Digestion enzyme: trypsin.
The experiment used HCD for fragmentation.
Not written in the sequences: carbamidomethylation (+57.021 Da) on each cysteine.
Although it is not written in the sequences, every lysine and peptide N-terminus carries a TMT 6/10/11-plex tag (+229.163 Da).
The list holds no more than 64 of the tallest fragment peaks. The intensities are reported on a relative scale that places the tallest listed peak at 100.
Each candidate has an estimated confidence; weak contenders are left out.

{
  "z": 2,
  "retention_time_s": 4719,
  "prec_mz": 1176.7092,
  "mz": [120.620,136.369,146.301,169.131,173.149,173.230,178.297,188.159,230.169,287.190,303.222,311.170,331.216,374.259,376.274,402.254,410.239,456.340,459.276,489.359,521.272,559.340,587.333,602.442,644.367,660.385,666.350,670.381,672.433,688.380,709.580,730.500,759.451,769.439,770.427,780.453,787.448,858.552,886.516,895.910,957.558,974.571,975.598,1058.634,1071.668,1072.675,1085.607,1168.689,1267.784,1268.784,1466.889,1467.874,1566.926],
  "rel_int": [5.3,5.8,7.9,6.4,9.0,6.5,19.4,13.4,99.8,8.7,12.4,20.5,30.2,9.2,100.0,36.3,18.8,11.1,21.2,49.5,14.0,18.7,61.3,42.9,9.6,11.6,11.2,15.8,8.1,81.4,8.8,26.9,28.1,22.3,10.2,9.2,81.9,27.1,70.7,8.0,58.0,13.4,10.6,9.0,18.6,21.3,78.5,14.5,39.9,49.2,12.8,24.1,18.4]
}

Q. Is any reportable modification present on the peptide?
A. Nope.

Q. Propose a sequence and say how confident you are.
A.
1. TAGQTVVAQPVNVQQLLK (confidence 99%)

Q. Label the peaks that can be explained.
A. y1+ 376.27 | y2+ 489.36 | y3+ 602.44 | y4+ 730.50 | y5+ 858.55 | y7+ 1071.67 | y9+ 1267.78 | y11+ 1466.89 | b1+ 331.22 | b2+ 402.25 | b3+ 459.28 | b4+ 587.33 | b5+ 688.38 | b6+ 787.45 | b7+ 886.52 | b8+ 957.56 | b9+ 1085.61 | b6-H2O+ 769.44 | b6-NH3+ 770.43 | a1+ 303.22 | a2+ 374.26 | a4+ 559.34 | a5+ 660.39 | a6+ 759.45 | int PVN 311.17 | int PVNV 410.24 | int PVNVQQ 666.35 | tag ion 230.17 | y7+ isotope 1072.68 | y9+ isotope 1268.78

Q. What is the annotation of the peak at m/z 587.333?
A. m/z 587.333, ion b4+, the first 4 residues (TAGQ), charge 1+.